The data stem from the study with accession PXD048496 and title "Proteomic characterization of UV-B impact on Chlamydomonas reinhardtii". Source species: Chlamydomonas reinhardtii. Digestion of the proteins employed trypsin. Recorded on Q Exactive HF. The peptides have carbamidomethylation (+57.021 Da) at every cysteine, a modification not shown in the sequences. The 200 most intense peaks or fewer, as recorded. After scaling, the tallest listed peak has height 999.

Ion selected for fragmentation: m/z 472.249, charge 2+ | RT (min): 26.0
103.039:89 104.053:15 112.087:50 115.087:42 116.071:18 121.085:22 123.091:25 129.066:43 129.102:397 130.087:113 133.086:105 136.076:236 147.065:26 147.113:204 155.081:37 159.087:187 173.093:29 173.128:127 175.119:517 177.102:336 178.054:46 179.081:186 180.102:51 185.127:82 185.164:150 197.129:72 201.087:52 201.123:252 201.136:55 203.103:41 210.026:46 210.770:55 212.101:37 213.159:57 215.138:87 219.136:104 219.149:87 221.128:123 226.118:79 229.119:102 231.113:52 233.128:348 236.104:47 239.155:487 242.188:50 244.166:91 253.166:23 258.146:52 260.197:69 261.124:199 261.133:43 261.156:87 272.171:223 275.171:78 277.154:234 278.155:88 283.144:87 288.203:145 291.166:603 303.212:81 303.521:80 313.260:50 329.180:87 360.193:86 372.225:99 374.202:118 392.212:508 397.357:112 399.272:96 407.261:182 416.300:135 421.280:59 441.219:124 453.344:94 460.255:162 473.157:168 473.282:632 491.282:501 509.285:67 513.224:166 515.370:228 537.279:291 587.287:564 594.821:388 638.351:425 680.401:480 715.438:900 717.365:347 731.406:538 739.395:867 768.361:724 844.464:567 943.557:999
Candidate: GFTFVTSGK
Est. probability: 99%
Mods: none
Share of listed intensity explained: 22%
Protein match: Dynamin N-terminal domain-containing protein (CHLRE_12g557250v5, A8JGY8)
Protein positions: 102-110
Species: Chlamydomonas reinhardtii
Neutral mass: 942.483 Da
Order not fixed by the main ion series: G1-F2, S7-G8
Matched peaks:
mz,ion
147.11,y1+
291.17,y3+
392.21,y4+
491.28,y5+
638.35,y6+
739.40,y7+
129.10,y1-H2O+
130.09,y1-NH3+
374.20,y4-H2O+
177.10,a2+